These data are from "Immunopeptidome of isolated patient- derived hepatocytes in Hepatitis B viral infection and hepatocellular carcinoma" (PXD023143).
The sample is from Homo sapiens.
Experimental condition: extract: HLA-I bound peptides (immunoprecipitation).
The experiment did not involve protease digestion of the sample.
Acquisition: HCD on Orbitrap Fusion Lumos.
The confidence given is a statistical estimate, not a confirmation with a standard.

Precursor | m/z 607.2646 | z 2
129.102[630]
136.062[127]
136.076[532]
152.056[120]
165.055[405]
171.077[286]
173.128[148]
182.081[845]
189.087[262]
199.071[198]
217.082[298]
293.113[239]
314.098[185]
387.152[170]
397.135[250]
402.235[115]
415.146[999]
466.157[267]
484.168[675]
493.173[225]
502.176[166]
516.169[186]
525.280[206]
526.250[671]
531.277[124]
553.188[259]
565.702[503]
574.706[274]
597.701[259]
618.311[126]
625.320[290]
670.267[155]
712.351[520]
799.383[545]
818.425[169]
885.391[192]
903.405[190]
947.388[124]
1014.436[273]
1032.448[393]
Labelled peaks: b4 415.15 | y1 182.08 | b5-H2O 484.17 | y4 526.25 | y7 799.38 | imm(Y) 136.08 | y6 712.35 | b10 1032.45 | internal DT 217.08 | y5 625.32 | a2 171.08 | b10-H2O 1014.44 | internal TS 189.09 | b4-H2O 397.14 | y2-H2O 293.11 | b2 199.07 | b9-H2O 885.39 | b9 903.41 | b3 314.10 | a4 387.15 | b5 502.18 | b7-H2O 670.27 | internal SSVK 402.24
Best candidate: [Gln->pyro-Glu]-QSDTSSVKSEY
How sure: high, 99%
Other possibilities: nothing close
Elemental formula: C50H76N12O23
Calculated mass: 1212.5146 Da
Precursor mass error: +0.0 ppm
Share of listed intensity explained: 67%
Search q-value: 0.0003
Organism: Homo sapiens
Neutral mass: 1212.515 Da
Stretches of unproven order: Q1-S2, K8-S9